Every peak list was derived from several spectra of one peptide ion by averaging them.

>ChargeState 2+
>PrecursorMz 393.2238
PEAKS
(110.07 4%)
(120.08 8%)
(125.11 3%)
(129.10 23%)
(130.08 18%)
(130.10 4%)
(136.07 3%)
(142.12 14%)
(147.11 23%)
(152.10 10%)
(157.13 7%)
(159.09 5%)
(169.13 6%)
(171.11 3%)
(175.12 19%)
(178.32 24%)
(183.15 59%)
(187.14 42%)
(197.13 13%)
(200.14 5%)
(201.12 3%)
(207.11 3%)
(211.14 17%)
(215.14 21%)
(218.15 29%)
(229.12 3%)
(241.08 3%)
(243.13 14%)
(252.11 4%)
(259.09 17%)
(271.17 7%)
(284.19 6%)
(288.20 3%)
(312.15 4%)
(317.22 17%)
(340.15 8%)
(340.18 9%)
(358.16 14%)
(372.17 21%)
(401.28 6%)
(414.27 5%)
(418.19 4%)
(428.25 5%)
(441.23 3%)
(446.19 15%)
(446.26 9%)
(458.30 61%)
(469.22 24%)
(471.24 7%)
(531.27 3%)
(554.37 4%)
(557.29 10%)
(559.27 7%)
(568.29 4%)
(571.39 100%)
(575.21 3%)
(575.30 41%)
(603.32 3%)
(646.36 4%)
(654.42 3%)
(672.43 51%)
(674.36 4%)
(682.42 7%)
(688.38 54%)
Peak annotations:
* 147.11 = y1
* 218.15 = y2
* 317.22 = y3
* 446.26 = y4
* 575.30 = y5
* 688.38 = y6
* 211.14 = b2
* 340.18 = b3
* 469.22 = b4
* 568.29 = b5
* 129.10 = y1-H2O
* 130.08 = y1-NH3
* 200.14 = y2-H2O
* 201.12 = y2-NH3
* 428.25 = y4-H2O
* 557.29 = y5-H2O
* 183.15 = a2
* 441.23 = a4
* 340.15 = EEV-H2O internal
* 358.16 = EEV internal
* 372.17 = LEE internal
* 471.24 = LEEV internal
Candidates, best first: {"PLEEVAK": "very high"}
Modifications: none
Theoretical neutral mass: 784.4331 Da
Intensity explained: 43%
Protein's organism: Escherichia coli

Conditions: The sample material stems from Escherichia coli. Peptides were fragmented with HCD.